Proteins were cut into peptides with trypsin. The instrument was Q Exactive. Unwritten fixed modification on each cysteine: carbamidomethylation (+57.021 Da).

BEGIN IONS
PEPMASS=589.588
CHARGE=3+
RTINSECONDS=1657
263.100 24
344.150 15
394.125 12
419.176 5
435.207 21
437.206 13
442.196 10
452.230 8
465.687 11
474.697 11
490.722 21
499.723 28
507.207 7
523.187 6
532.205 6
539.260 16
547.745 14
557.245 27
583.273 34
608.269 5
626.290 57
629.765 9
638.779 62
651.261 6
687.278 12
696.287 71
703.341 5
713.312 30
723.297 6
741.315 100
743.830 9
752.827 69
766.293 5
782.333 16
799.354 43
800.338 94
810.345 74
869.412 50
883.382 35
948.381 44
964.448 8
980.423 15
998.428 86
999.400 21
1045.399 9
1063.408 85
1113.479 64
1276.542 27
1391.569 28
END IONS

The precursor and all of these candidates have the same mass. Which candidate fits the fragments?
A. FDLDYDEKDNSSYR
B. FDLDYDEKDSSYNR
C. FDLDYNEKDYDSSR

Chosen: B (FDLDYDEKDSSYNR).

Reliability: 99%
Explained peaks:
| m/z | ion |
|---|---|
| 452.230 | y3 |
| 539.260 | y4 |
| 626.290 | y5 |
| 741.315 | y6 |
| 869.412 | y7 |
| 435.207 | y7^2 |
| 499.723 | y8^2 |
| 1113.479 | y9 |
| 557.245 | y9^2 |
| 1276.542 | y10 |
| 638.779 | y10^2 |
| 1391.569 | y11 |
| 696.287 | y11^2 |
| 752.827 | y12^2 |
| 810.345 | y13^2 |
| 263.100 | b2 |
| 608.269 | y5-H2O |
| 723.297 | y6-H2O |
| 490.722 | y8-H2O^2 |
| 629.765 | y10-H2O^2 |
| 687.278 | y11-H2O^2 |
| 743.830 | y12-H2O^2 |
| 394.125 | internal DYD |
| 507.207 | internal DLDY |